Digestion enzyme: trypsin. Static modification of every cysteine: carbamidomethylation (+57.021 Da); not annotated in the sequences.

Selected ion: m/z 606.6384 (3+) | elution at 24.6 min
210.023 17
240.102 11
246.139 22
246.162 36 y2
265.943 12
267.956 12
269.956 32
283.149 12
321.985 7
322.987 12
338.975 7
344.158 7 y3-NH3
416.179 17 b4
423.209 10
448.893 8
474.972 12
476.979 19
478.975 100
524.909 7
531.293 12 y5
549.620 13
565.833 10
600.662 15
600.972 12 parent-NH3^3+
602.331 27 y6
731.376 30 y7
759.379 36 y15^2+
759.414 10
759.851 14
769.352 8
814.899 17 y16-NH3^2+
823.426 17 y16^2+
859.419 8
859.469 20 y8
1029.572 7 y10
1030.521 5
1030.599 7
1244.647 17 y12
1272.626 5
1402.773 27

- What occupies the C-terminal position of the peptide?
  The residue is arginine (R).

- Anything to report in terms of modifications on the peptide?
  Modifications to report: none.

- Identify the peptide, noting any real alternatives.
  - ATQDGTNTGIKEAGIDAR (confidence 0.99)

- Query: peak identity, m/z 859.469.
  m/z 859.469, ion y8, the last 8 residues (KEAGIDAR), charge 1+.

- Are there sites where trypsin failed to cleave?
  Uncut after K11; total 1.

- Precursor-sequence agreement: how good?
  Calc. m/z 606.6378, error +1.0 ppm.